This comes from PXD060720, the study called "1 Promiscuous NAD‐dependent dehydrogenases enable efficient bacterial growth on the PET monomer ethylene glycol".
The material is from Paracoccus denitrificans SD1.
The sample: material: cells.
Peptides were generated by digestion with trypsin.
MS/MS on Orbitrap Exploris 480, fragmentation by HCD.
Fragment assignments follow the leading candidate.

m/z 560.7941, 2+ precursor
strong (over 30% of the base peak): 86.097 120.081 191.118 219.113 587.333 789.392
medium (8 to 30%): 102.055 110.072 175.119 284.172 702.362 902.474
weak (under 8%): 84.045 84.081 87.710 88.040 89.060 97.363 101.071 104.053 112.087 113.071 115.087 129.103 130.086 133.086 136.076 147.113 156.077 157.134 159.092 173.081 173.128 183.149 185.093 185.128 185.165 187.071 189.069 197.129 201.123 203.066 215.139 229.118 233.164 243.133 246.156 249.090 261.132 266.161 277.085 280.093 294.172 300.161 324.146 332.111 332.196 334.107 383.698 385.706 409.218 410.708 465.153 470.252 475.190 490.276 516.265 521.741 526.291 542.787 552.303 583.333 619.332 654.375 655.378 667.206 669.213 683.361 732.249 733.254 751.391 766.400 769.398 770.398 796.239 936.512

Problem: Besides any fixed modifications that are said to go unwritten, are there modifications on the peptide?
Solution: No.

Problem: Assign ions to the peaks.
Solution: y1 +R 175.119; y2 +A 246.156; y4 +LM 490.276; y5 +P 587.333; y5(2+) 294.172; y6 +D 702.362; y7 +S 789.392; y8 +L 902.474; b2 +AF 219.113; b3 +L 332.196; y9-H2O(2+) 516.265; a2 191.118; internal LS-CO 173.128; internal LS 201.123; internal SD 203.066; Imm-L/I 86.097; Imm-D 88.040; Imm-M 104.053; Imm-R-NH3 112.087; Imm-F 120.081

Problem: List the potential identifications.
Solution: AFLSDPLMAR [99%]
Probably co-isolated: M(+15.99)EGMSDEIDALWHK (3+), giving y1 147.113; b2 277.085; y2 284.172; b3 334.107; y3 470.252; y4 583.333; y5 654.375; b6 667.206; y6 769.398